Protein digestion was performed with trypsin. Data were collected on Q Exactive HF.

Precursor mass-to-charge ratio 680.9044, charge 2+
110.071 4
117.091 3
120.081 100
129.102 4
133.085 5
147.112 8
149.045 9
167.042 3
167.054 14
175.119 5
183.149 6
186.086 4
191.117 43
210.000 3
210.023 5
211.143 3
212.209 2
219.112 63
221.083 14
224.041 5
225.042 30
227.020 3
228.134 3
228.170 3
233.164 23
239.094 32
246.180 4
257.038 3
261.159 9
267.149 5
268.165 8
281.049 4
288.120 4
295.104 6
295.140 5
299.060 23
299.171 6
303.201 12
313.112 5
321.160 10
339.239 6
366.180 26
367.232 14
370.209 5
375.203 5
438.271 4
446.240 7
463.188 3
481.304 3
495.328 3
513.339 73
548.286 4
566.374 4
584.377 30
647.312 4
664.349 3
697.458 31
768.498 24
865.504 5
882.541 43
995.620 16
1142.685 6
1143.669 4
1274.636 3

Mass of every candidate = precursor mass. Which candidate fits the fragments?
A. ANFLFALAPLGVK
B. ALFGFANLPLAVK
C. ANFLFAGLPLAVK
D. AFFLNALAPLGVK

It is D, AFFLNALAPLGVK. The counts of b and y ions that match are 10 for A, 2 for B, 7 for C and 13 for D.

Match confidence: almost certain
Peak assignments:
120.081 → imm. F
129.102 → y1-H2O
147.112 → y1
183.149 → PL-CO internal
186.086 → NA internal
191.117 → a2
211.143 → PL internal
219.112 → b2
228.134 → LN internal
228.170 → y2-H2O
233.164 → FL-CO internal
246.180 → y2
261.159 → FL internal
268.165 → PLG internal
299.171 → LNA internal
303.201 → y3
366.180 → b3
367.232 → PLGV internal
370.209 → NALA internal
375.203 → FLN internal
446.240 → FLNA internal
513.339 → y5
584.377 → y6
647.312 → b6-NH3
664.349 → b6
697.458 → y7
768.498 → y8
865.504 → y9-NH3
882.541 → y9
995.620 → y10
1142.685 → y11